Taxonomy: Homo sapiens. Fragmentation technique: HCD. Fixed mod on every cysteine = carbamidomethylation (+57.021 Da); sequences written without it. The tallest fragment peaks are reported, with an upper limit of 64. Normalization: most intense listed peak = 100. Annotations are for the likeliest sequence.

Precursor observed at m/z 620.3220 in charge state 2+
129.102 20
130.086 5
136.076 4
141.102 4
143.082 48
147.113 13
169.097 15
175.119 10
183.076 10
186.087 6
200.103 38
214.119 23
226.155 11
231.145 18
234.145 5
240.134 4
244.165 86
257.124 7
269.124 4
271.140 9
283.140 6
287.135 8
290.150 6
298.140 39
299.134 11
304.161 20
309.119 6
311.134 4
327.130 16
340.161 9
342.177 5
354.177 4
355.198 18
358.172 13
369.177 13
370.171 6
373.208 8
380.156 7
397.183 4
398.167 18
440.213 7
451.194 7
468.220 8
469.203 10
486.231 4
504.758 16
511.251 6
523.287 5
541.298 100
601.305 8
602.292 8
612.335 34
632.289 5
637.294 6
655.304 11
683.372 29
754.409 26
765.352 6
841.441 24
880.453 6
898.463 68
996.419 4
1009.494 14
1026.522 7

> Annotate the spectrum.
129.102 y1-H2O; 130.086 y1-NH3; 141.102 internal AP-CO; 143.082 b2; 147.113 y1; 169.097 internal AP; 186.087 internal QG; 200.103 internal AQ; 214.119 b3; 226.155 y2-H2O; 240.134 internal AAP; 244.165 y2; 257.124 internal AQG; 271.140 internal AAQ; 287.135 internal GSAA; 298.140 internal PAE; 342.177 b4; 355.198 y3-H2O; 369.177 internal APAE; 373.208 y3; 468.220 b6-H2O; 469.203 b6-NH3; 486.231 b6; 504.758 y11-H2O++; 523.287 y5-H2O; 541.298 y5; 612.335 y6; 683.372 y7; 754.409 y8; 841.441 y9; 880.453 y10-H2O; 898.463 y10; 1009.494 y11-NH3; 1026.522 y11

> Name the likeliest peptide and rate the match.
AAAQGSAAAPAEPK
ID confidence: 0.99